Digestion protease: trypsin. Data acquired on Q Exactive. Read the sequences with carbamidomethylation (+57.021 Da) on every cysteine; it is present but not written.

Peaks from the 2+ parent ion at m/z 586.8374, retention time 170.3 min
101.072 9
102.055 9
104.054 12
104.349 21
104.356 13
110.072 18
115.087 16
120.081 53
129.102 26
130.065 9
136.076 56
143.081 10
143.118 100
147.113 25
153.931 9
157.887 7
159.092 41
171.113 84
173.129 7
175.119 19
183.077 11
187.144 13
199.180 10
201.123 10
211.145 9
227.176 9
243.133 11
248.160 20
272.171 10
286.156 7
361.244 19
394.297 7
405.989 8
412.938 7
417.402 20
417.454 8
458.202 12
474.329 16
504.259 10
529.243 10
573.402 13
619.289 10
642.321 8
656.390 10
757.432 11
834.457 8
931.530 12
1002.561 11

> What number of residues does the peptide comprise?
11 residues.

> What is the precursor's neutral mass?
1171.660 Da, i.e. (m/z − 1.00728) × 2.

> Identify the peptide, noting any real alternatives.
VAAGDWVILTK
ID confidence: 99%
Close rivals: n/a

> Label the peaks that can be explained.
mz,ion
143.118,a2
171.113,b2
159.092,imm. W
129.102,y1-H2O
147.113,y1
248.160,y2
361.244,y3
474.329,y4
115.087,internal AA-CO
573.402,y5
931.530,y8
458.202,internal GDWV
1002.561,y9
199.180,internal IL-CO
143.081,internal AA
227.176,internal IL
286.156,internal WV

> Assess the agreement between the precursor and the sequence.
Calculation gives m/z 586.8373, hence an error of +0.1 ppm.

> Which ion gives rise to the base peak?
m/z 143.118 is due to a2, that is, the first 2 residues (VA), charge 1+, minus CO.

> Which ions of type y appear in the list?
y1, y2, y3, y4, y5, y8 and y9.

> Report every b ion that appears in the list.
b2.